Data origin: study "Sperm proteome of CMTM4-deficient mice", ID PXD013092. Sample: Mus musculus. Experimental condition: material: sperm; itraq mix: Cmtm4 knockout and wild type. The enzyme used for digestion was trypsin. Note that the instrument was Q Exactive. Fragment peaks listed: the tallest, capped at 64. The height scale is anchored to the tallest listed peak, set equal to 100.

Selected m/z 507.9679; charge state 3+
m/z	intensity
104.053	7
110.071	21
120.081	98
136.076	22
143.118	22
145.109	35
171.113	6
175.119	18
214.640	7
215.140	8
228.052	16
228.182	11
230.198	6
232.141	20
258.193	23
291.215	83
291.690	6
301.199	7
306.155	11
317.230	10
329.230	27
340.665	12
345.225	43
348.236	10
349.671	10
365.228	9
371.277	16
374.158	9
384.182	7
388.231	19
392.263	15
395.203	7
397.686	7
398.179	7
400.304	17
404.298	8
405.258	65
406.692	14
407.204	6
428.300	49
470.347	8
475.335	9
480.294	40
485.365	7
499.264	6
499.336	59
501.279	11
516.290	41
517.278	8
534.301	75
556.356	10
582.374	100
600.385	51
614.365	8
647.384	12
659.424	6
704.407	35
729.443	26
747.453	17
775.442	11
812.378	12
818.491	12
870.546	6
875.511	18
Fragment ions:
m/z 291.215: y1 +K[iTRAQ4plex]
m/z 405.258: y2 +N
m/z 534.301: y3 +E
m/z 647.384: y4 +I
m/z 704.407: y5 +G
m/z 775.442: y6 +A
m/z 258.193: b1 +[iTRAQ4plex]-L
m/z 329.230: b2 +A
m/z 428.300: b3 +V
m/z 499.336: b4 +A
m/z 600.385: b5 +T
m/z 747.453: b6 +F
m/z 818.491: b7 +A
m/z 875.511: b8 +G
m/z 516.290: y3-H2O
m/z 517.278: y3-NH3
m/z 582.374: b5-H2O
m/z 729.443: b6-H2O
m/z 230.198: a1
m/z 400.304: a3
m/z 143.118: int AV-CO
m/z 171.113: int AV
m/z 120.081: Imm-F
m/z 145.109: cleaved tag
Match: [iTRAQ4plex]-LAVATFAGIENK[iTRAQ4plex]
Match confidence: very strong
Alternative assignments: n/a
PTMs: an iTRAQ 4-plex tag on the N-terminus and an iTRAQ 4-plex tag on K12 | Molecular formula: C64[13C]6H116N16[15N]2O19 | Theoretical neutral mass: 1520.8806 Da | Bond coverage: 11 of 11 | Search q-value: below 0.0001 | Protein: Electrogenic aspartate/glutamate antiporter SLC25A13, mitochondrial (Slc25a13, Q9QXX4) | Location: 643-654